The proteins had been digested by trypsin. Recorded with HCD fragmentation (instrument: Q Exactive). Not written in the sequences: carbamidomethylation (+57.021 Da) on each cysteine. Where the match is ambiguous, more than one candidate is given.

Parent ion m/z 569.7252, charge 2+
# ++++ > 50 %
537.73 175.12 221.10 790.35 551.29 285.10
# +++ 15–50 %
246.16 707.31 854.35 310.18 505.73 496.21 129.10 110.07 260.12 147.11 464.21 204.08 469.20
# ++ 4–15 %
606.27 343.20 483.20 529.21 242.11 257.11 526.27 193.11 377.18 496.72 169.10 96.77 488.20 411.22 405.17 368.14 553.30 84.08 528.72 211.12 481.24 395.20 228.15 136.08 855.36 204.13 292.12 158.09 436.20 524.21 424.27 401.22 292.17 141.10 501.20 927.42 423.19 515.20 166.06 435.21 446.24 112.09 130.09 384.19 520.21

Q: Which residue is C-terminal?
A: The residue is arginine (R).

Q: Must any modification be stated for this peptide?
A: Yes, this peptide carries oxidation on M1 and oxidation on M3.

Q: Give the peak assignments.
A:
precursor-CH4SO++ 537.73
y1+ 175.12
b2-CH4SO+ 221.10
y7-CH4SO+ 790.35
b2+ 285.10
y2+ 246.16
y6+ 707.31
y7+ 854.35
y8++ 496.21
imm. H 110.07
y8-CH4SO++ 464.21
y5+ 606.27
a2+ 257.11
b3-CH4SO+ 368.14
y2-H2O+ 228.15
y1-NH3+ 158.09
y4+ 446.24
imm. R-NH3 112.09

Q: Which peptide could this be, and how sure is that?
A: M[Oxidation]HM[Oxidation]TCAEAR (99%)

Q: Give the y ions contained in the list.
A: y1, y2, y4, y5, y6, y7 and y8.